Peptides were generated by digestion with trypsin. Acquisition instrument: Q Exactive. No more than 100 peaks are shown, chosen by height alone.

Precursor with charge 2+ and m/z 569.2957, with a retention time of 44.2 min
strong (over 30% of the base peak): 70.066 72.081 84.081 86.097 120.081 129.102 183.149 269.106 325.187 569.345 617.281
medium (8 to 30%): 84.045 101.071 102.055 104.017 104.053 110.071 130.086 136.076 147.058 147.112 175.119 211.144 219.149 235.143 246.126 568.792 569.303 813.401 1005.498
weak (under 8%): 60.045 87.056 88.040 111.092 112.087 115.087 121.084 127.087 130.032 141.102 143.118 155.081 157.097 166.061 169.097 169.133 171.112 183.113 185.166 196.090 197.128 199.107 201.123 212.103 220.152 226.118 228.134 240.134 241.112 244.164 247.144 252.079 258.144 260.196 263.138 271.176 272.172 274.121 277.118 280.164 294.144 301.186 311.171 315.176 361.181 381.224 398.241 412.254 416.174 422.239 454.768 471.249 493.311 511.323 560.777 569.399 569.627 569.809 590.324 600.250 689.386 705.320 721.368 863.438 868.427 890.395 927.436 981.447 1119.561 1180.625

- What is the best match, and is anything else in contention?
  PLNPVPGC[+71.0371]NR
Certainty: probable, 95%
Other possibilities: none close

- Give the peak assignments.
  * 70.066 = immonium P
* 72.081 = immonium V
* 86.097 = immonium L/I
* 87.056 = immonium N
* 112.087 = immonium R-NH3
* 127.087 = internal-PG-CO
* 155.081 = internal-PG
* 169.133 = internal-PV-CO
* 175.119 = y1
* 183.149 = a2
* 197.128 = internal-PV
* 211.144 = b2
* 212.103 = internal-NP
* 228.134 = internal-LN
* 311.171 = internal-NPV
* 325.187 = b3
* 422.239 = b4
* 560.777 = precursor-NH3++
* 600.250 = y5-NH3
* 617.281 = y5
* 813.401 = y7
* 927.436 = y8

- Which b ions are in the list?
  b2, b3 and b4.